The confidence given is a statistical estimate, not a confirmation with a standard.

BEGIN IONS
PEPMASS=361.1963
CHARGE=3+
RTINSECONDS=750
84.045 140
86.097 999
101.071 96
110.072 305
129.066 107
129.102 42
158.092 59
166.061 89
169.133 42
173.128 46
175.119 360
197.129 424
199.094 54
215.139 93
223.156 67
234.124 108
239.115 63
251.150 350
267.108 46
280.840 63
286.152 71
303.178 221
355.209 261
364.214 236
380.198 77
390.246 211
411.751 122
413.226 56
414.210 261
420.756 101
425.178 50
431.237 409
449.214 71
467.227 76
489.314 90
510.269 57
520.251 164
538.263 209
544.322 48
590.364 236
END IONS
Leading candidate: IHESALQQR
Reliability: 0.99
Other contenders: nothing close
Formula: C45H76N16O15; Mass error: -0.5 ppm; Matched intensity: 64%; Cleavages seen: 6 of 8; From protein: Aspartate--tRNA(Asp/Asn) ligase (aspS, Q0RRF5); Precursor neutral mass: 1080.567 Da
Peak assignments:
mz,ion
84.05,immonium E-H2O
86.10,immonium L/I
101.07,immonium Q
110.07,immonium H
158.09,y(1)-NH3
175.12,y(1)
223.16,a(2)
239.12,int(HE-CO)
251.15,b(2)
267.11,int(HE)
286.15,y(2)-NH3
303.18,y(2)
413.23,y(3)-H2O
414.21,y(3)-NH3
425.18,int(HESA)
431.24,y(3)
449.21,b(4)-H2O
467.23,b(4)
510.27,a(5)
520.25,b(5)-H2O
538.26,b(5)
544.32,y(4)

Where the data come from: This one is from Frankia alni ACN14a. The sample: strain: ACN14a. Peptides were produced with trypsin as the protease. Spectra were acquired on Q Exactive.